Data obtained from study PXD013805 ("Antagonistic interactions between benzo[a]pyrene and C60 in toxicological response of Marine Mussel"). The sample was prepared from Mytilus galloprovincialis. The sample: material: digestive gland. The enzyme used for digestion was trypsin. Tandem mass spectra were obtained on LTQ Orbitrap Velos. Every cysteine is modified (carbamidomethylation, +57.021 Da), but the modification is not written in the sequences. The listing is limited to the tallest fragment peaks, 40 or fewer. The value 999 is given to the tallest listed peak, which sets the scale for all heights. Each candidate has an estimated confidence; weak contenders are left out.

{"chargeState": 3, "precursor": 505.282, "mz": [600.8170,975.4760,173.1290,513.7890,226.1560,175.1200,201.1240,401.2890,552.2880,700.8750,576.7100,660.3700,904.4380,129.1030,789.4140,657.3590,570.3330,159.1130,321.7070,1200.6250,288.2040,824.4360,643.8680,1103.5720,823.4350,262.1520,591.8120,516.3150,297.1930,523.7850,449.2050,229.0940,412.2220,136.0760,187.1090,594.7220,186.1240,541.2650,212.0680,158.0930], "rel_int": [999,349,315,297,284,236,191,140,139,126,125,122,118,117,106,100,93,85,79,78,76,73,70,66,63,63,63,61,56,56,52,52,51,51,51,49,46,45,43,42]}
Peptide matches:
- ISIPKADEGSDLIR | high
Mods: none
Molecular formula: C65H112N18O23
Calculated monoisotopic mass: 1512.8148 Da
Matched intensity: 72%
Cleavages seen: 12 of 13
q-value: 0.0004
Neutral mass: 1512.824 Da
Order taken from the database: G9-S10
Annotation: 175.1200 (y1), 288.2040 (y2), 401.2890 (y3), 516.3150 (y4), 660.3700 (y6), 789.4140 (y7), 904.4380 (y8), 975.4760 (y9), 1103.5720 (y10), 552.2880 (y10²⁺), 1200.6250 (y11), 600.8170 (y11²⁺), 657.3590 (y12²⁺), 700.8750 (y13²⁺), 201.1240 (b2), 158.0930 (y1-NH3), 591.8120 (y11-H2O²⁺), 173.1290 (a2), 226.1560 (int(PK)), 297.1930 (int(PKA)), 412.2220 (int(PKAD)), 541.2650 (int(PKADE))